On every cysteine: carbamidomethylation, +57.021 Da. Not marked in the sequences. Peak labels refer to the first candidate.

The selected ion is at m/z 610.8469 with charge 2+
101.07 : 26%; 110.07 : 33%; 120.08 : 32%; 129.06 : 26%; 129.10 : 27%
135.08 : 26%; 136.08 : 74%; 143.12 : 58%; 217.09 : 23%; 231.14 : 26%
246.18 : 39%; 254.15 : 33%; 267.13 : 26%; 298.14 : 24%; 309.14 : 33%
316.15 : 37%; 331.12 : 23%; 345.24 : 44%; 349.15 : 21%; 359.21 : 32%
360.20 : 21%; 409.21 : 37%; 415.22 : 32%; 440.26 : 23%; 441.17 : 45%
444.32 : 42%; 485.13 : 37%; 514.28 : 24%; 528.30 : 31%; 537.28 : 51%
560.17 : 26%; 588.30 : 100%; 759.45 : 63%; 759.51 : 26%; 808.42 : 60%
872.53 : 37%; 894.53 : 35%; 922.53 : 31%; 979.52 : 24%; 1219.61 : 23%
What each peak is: 246.18 y2 +VK | 444.32 y4 +VV | 349.15 b3 +YGQ | 129.10 y1-H2O | 101.07 Imm-Q
Interpretation: YGQISEVVVVK (90%)
Modifications: none
Formula: C56H93N13O17
Calculated mass: 1219.6812 Da
Mass error: -1.6 ppm
Matched intensity: 11%
Cleavages seen: 3 of 10
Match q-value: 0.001
From protein: Cold-inducible RNA-binding protein (Cirbp, P60824)
Location: 29-39
Precursor neutral mass: 1219.679 Da

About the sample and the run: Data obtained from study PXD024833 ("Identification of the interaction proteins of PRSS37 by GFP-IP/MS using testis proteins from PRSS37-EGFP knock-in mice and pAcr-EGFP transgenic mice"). Sample source (organism): Mus musculus. Experimental condition: material: testis; genotype: pAcr-EGFP transgenic; extract: anti-GFP immunoprecipitation. Proteins were cut into peptides with trypsin. The instrument was TripleTOF 5600.